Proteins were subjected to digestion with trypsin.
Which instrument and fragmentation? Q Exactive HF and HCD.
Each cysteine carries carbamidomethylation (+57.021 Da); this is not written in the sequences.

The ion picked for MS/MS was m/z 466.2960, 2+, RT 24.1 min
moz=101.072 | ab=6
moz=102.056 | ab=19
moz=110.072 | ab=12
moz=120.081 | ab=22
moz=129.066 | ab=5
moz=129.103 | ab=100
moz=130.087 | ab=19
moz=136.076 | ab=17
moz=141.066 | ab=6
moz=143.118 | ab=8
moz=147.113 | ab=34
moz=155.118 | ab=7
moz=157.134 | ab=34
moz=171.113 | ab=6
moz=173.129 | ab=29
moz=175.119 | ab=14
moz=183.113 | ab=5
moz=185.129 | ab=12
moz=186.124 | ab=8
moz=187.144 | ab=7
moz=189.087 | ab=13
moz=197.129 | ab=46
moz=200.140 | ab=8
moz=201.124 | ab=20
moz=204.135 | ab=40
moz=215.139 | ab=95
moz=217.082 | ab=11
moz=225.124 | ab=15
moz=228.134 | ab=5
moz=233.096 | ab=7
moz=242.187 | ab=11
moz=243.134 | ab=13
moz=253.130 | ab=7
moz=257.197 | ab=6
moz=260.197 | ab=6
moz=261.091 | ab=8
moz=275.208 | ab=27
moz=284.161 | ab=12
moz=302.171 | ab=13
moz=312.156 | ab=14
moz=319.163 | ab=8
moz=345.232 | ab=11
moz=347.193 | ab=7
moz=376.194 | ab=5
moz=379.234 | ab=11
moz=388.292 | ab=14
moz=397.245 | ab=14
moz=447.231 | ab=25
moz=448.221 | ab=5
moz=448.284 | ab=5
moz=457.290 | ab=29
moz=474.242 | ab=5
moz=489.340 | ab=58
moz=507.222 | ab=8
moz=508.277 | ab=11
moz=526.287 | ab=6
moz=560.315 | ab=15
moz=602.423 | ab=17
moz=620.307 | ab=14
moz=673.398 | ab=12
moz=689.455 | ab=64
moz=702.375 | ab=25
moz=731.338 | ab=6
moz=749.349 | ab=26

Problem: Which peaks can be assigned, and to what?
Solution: 147.113 y1, 275.208 y2, 388.292 y3, 489.340 y4, 602.423 y5, 689.455 y6, 345.232 y6++, 243.134 b2, 129.103 y1-H2O, 130.087 y1-NH3, 257.197 y2-H2O, 225.124 b2-H2O, 312.156 b3-H2O, 526.287 b5-H2O, 102.056 a1, 215.139 a2, 302.171 a3, 457.290 precursor-H2O++

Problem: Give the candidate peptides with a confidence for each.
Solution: ELSITLKK
Match confidence: high, 99%
Not ruled out: -
Probable second peptide in the scan: ALELCAEK (2+, m/z 467.24): 185.129 b2, 347.193 y3, 507.222 y4, 620.307 y5, 749.349 y6